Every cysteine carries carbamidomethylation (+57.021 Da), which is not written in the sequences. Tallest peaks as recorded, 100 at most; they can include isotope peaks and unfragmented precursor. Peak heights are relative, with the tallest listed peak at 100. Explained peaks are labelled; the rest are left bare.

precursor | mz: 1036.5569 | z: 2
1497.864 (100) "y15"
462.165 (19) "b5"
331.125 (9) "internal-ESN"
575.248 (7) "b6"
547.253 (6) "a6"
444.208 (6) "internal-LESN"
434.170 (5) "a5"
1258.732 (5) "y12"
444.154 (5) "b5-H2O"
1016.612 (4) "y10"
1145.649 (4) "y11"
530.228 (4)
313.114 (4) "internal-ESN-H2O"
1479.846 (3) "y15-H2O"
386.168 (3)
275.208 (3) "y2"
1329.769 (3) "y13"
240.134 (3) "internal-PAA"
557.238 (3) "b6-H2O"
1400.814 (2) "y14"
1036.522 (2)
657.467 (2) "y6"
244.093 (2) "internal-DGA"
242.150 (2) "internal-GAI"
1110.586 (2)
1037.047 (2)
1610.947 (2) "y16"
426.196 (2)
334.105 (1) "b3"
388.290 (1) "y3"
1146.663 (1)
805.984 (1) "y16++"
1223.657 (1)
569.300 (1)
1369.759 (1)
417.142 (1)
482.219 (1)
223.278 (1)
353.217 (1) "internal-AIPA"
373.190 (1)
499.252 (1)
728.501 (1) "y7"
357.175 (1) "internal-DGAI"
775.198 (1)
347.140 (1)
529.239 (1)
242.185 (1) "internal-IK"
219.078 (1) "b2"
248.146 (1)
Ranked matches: {"MSDGAIPAALESNSAGLVIKK": "confident, 99%"}
PTMs: none; Calculated monoisotopic mass: 2071.0983 Da; Error: +0.4 ppm; Matched intensity: 89%

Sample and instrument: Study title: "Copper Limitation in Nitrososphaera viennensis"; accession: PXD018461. The origin of the sample is Nitrososphaera viennensis EN76. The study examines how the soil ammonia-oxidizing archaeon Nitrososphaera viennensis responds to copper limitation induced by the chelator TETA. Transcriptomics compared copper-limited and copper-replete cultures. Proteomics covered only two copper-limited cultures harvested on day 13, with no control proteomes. Experimental condition: strain: EN76; material: cells; treatment: copper limitation (TETA chelator); time: 13 days; extract: TRIzol protein extract. Proteins were digested with trypsin. The instrument was Q Exactive Plus. Multiply charged fragments may be listed at their singly charged m/z, since the data were charge-deconvoluted.